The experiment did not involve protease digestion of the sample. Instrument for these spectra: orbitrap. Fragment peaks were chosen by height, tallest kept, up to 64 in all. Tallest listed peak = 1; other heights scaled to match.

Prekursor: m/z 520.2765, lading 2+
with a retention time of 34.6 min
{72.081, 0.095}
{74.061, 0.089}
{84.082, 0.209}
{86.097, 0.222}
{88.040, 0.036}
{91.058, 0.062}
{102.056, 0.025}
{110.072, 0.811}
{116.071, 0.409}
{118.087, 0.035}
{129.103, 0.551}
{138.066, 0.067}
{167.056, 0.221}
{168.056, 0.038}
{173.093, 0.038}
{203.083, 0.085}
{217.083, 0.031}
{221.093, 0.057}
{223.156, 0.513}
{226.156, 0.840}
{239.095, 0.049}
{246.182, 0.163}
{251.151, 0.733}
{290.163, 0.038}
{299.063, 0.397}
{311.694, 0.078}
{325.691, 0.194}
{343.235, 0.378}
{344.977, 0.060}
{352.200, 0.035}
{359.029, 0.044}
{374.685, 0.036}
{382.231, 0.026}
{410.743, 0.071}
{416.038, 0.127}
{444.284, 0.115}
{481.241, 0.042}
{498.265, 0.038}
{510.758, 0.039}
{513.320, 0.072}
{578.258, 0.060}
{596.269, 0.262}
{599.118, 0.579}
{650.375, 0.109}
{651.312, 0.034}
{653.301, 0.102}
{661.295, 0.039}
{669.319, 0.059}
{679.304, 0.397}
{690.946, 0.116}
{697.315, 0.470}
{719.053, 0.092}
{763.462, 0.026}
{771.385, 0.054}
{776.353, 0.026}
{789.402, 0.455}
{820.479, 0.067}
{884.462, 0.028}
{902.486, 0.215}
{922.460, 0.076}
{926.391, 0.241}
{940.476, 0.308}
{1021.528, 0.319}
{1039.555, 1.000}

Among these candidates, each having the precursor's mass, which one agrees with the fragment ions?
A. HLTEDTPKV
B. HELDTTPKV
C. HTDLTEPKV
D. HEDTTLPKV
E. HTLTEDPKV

Choice A, HLTEDTPKV.

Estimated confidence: 99%
Assignments:
- 72.08: immonium V
- 74.06: immonium T
- 84.08: immonium K-NH3
- 86.10: immonium L/I
- 88.04: immonium D
- 102.06: immonium E
- 110.07: immonium H
- 118.09: y1
- 217.08: internal DT
- 223.16: a2
- 226.16: internal PK
- 246.18: y2
- 251.15: b2
- 343.24: y3
- 352.20: b3
- 444.28: y4
- 481.24: b4
- 578.26: b5-H2O
- 596.27: b5
- 669.32: a6
- 679.30: b6-H2O
- 697.32: b6
- 771.39: y7-H2O
- 776.35: b7-H2O
- 789.40: y7
- 902.49: y8
- 922.46: b8